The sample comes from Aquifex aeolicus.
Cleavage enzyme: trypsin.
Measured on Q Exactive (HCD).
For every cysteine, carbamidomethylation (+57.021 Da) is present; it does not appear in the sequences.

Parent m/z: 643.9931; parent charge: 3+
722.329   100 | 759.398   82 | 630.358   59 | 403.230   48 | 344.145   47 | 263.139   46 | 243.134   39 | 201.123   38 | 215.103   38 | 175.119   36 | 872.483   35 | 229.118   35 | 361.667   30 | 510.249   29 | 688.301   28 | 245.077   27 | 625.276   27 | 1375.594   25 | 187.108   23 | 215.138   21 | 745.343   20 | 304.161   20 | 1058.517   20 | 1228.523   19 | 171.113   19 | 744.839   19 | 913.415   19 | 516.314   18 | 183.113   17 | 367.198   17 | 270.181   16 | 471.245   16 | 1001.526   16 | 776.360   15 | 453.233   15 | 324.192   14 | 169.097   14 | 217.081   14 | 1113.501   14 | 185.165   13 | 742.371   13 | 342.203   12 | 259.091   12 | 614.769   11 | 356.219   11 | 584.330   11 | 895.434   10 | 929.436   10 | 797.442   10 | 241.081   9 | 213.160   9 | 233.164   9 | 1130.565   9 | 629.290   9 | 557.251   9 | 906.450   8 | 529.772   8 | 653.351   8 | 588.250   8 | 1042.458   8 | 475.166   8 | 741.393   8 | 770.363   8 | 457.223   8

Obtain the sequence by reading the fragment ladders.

The precursor sits at m/z 643.9931 with charge 3+, so the neutral mass is 1928.957 Da.

y ions in order from the C-terminus, measured from water plus a proton (19.018):
y1 175.119: +156.101 = R
y2 304.161: +129.042 = E
y3 403.230: +99.069 = V
y4 516.314: +113.084 = L/I
y5 630.358: +114.044 = N
y6 759.398: +129.040 = E
y7 872.483: +113.085 = L/I
y8 1001.526: +129.043 = E
y9 1130.565: +129.039 = E
Going from the last y ion to the whole peptide (MH+): 799.40 = residues not identified by this step

b series (read from the N-terminus; start 1.007, a proton):
b2 229.118: +228.111 = maybe D + L/I, or E + V, or M + P; order not shown
b3 342.203: +113.085 = L/I
b4 471.245: +129.042 = E
b5 584.330: +113.085 = L/I

Across the two ladders, b 584.330 to the complement of y 1130.565: 216.08 = maybe D + T, or E + S; order not shown

Result: (228.111 Da)LEL(216.08 Da)EELENLVER, incomplete where a mass is shown. Leu and Ile weigh the same, so both are written L.

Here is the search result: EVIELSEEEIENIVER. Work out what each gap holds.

228.111 Da is EV, whose residues add up to 228.111.
216.08 Da is SE, whose residues add up to 216.075.
Total: 1928.958 Da calculated, 1928.957 Da from the precursor.

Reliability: 0.99
Peaks accounted for:
759.40 → y6
630.36 → y5
403.23 → y3
201.12 → a2
175.12 → y1
872.48 → y7
229.12 → b2
304.16 → y2
516.31 → y4
471.25 → b4
1001.53 → y8
453.23 → b4-H2O
324.19 → b3-H2O
742.37 → y6-NH3
342.20 → b3
356.22 → IEL internal
584.33 → b5
1130.57 → y9
653.35 → b6-H2O
475.17 → SEEE internal
741.39 → y6-H2O